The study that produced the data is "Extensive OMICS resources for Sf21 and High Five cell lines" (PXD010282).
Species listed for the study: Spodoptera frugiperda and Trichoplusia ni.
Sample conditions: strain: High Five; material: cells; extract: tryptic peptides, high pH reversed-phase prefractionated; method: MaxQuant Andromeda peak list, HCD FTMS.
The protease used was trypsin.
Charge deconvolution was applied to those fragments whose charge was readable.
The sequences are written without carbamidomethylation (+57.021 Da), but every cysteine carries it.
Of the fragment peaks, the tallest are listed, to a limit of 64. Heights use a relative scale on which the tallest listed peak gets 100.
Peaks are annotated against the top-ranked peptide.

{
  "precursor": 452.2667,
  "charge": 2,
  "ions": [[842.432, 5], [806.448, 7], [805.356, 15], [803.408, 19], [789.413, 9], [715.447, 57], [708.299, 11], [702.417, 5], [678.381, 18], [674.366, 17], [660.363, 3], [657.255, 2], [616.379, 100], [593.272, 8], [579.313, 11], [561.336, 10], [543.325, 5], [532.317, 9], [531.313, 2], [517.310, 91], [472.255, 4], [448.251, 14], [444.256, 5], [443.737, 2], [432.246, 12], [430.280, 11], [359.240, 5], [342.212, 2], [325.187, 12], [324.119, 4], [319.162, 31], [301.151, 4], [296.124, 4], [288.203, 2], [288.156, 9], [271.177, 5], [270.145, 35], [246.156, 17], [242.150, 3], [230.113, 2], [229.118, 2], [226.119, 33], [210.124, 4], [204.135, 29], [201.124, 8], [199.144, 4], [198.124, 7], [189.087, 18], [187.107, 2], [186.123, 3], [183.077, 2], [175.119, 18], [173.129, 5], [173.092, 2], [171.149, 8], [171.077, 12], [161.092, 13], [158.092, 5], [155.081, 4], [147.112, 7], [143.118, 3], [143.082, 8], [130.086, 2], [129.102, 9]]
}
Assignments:
- 175.119: y1 +R
- 288.203: y2 +L
- 359.240: y3 +A
- 430.280: y4 +A
- 517.310: y5 +S
- 616.379: y6 +V
- 715.447: y7 +V
- 189.087: b2 +ST
- 288.156: b3 +V
- 158.092: y1-17
- 271.177: y2-17
- 342.212: y3-17
- 171.077: b2-18
- 270.145: b3-18
- 161.092: a2
- 143.082: int(AA)
- 171.149: int(VV-28)
- 173.129: int(TV-28)
- 187.107: int(VS)
- 199.144: int(VV)
- 201.124: int(TV)
- 230.113: int(SAA)
Interpretation: STVVSAALR
ID confidence: 99%
Mass error: +0.4 ppm | Share of listed intensity explained: 53% | Cleavages seen: 7 of 8